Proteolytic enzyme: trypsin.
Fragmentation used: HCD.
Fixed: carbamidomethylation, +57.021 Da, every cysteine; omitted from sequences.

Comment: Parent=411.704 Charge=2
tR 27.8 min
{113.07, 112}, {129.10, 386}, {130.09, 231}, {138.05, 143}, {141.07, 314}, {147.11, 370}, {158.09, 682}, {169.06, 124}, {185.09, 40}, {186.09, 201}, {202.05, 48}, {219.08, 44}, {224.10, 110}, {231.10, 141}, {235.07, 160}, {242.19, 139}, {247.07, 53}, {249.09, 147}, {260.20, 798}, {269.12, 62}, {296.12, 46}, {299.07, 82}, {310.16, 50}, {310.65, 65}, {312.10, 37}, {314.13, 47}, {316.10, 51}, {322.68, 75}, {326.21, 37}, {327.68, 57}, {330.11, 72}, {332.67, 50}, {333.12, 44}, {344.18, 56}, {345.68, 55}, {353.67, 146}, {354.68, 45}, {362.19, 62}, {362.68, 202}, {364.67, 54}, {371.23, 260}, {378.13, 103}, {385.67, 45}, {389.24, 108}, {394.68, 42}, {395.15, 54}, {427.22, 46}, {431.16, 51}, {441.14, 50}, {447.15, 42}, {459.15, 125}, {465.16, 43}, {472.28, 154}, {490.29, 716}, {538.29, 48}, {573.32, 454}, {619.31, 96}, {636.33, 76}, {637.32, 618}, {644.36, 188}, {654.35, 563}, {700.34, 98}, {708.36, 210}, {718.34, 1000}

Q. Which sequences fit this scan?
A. NAM[+15.9949]TELK, 99%

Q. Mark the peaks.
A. 147.11 y1, 260.20 y2, 389.24 y3, 490.29 y4, 637.32 y5, 708.36 y6, 354.68 y6^2, 186.09 b2, 333.12 b3, 129.10 y1-H2O, 130.09 y1-NH3, 242.19 y2-H2O, 371.23 y3-H2O, 472.28 y4-H2O, 573.32 y5-CH4SO, 619.31 y5-H2O, 310.16 y5-H2O^2, 310.65 y5-NH3^2, 644.36 y6-CH4SO, 322.68 y6-CH4SO^2, 345.68 y6-H2O^2, 169.06 b2-NH3, 269.12 b3-CH4SO, 316.10 b3-NH3, 158.09 a2, 219.08 int AM[+15.9949], 231.10 int TE, 249.09 int M[+15.9949]T, 344.18 int TEL, 378.13 int M[+15.9949]TE

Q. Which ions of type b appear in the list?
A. b2 and b3.

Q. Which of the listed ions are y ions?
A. y1, y2, y3, y4, y5 and y6.

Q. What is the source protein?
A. Ceramide transfer protein (CERT1, Q9Y5P4), residues 293 to 299.

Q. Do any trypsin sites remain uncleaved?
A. The peptide contains none.